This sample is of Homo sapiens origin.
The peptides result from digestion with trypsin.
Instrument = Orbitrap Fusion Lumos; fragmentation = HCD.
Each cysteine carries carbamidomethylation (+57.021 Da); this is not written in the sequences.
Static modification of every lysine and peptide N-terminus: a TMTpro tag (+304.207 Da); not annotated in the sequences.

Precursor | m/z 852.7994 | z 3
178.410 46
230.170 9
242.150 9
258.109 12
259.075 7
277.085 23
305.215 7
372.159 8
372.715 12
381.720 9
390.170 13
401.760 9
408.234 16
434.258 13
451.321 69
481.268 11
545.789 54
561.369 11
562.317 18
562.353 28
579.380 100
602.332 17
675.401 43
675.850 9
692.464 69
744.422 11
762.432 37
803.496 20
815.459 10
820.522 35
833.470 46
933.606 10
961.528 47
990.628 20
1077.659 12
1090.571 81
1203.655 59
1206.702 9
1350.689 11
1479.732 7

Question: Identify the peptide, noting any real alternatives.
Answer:
  EQLSAQELM(ox)ESGLQIQK	near certain, 99%

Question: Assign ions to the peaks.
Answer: 451.321 (y1); 579.380 (y2); 692.464 (y3); 820.522 (y4); 933.606 (y5); 990.628 (y6); 1077.659 (y7); 1206.702 (y8); 434.258 (b1); 562.317 (b2); 675.401 (b3); 762.432 (b4); 833.470 (b5); 961.528 (b6); 1090.571 (b7); 1203.655 (b8); 1350.689 (b9); 1479.732 (b10); 561.369 (y2-H2O); 562.353 (y2-NH3); 803.496 (y4-NH3); 744.422 (b4-H2O); 815.459 (b5-H2O); 242.150 (int(QL)); 258.109 (int(QE)); 259.075 (int(M(ox)E-H2O)); 277.085 (int(M(ox)E)); 372.159 (int(ELM(ox)-H2O)); 390.170 (int(ELM(ox))); 305.215 (cleaved tag)

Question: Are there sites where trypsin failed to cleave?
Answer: It has none.

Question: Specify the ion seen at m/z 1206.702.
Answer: m/z 1206.702 corresponds to y8, i.e. the last 8 residues (ESGLQIQK), charge 1+.

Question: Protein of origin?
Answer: TP53-binding protein 1 (TP53BP1, Q12888), residues 277 to 293.